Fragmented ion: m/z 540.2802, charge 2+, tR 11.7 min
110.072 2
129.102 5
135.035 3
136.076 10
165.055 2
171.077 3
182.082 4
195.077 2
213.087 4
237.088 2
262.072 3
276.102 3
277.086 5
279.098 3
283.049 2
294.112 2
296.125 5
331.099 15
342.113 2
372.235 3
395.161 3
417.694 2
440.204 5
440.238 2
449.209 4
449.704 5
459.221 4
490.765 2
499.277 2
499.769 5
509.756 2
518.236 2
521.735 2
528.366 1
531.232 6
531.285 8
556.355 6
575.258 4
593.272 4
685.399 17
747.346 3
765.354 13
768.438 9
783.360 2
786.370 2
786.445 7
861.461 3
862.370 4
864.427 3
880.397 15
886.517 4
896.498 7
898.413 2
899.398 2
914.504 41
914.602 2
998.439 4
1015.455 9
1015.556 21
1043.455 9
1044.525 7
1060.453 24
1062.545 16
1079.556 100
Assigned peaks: 294.112: y2, 395.161: y3, 864.427: y7, 372.235: b3, 556.355: b5, 685.399: b6, 786.445: b7, 914.504: b8, 276.102: y2-H2O, 277.086: y2-NH3, 768.438: b7-H2O, 896.498: b8-H2O, 1079.556: p
Sequences that fit:
* SKRALETQM(ox) (prob. 0.99)
Modified residues: oxidation on M9 | Elemental formula: C43H78N14O16S | Theoretical neutral mass: 1078.5441 Da | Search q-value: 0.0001 | From protein: Myosin-11 (MYH11, P35749) | Residues: 1533-1541 | Species: Homo sapiens | Observed mass: 1078.546 Da | Residues whose order the peaks leave open: S1-K2, A4-L5

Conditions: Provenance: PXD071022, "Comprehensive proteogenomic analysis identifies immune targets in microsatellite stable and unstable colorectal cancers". The analysed material came from Homo sapiens. Sample details: material: primary tumor tissue (colon); clinical group: colorectal adenocarcinoma; extract: HLA class I peptides (W6/32 immunoprecipitation). Keep in mind that nobody digested this sample with a protease before measuring it. Spectra were acquired on Orbitrap Ascend.